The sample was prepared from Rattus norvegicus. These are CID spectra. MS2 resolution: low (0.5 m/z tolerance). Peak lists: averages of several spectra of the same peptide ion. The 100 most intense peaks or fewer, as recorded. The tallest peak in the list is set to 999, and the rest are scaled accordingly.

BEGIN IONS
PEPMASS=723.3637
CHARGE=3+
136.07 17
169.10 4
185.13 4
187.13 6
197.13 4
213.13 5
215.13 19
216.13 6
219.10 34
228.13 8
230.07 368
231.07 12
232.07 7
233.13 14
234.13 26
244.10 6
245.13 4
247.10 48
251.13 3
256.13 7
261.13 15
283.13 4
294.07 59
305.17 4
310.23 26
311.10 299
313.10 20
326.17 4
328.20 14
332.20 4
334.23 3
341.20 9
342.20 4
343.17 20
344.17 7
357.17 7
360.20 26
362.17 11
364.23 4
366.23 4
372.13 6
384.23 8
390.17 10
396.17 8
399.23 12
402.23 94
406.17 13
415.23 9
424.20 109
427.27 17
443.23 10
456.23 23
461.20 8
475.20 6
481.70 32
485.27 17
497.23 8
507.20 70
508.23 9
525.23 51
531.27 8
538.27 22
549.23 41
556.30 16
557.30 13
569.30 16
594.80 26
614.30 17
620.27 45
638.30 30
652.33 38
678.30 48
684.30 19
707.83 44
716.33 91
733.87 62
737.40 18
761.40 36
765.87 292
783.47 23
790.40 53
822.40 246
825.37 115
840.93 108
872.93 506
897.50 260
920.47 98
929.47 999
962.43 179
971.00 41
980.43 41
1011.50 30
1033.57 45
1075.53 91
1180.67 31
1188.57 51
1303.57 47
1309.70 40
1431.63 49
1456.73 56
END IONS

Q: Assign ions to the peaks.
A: [(234.13, "y2+ +SK"), (402.23, "y4+ +PA"), (549.23, "y5+ +M(ox)"), (678.30, "y6+ +E"), (825.37, "y7+ +F"), (962.43, "y8+ +H"), (481.70, "y8++"), (1075.53, "y9+ +L"), (1188.57, "y10+ +I"), (1303.57, "y11+ +D"), (652.33, "y11++"), (1431.63, "y12+ +Q"), (716.33, "y12++"), (765.87, "y13++ +V"), (822.40, "y14++ +I"), (872.93, "y15++ +T"), (929.47, "y16++ +L"), (311.10, "b2+ +YM(ox)"), (424.20, "b3+ +L"), (525.23, "b4+ +T"), (638.30, "b5+ +I"), (980.43, "b8+ +VQD"), (1011.50, "b17++"), (920.47, "y16-H2O++"), (507.20, "b4-H2O+"), (508.23, "b4-H2O+ isotope")]

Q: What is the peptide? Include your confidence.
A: YM(ox)LTIVQDILHFEM(ox)PASK
Confidence: 99%

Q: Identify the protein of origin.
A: Microsomal triglyceride transfer protein large subunit (Mttp, D4A1W8), residues 574 to 591.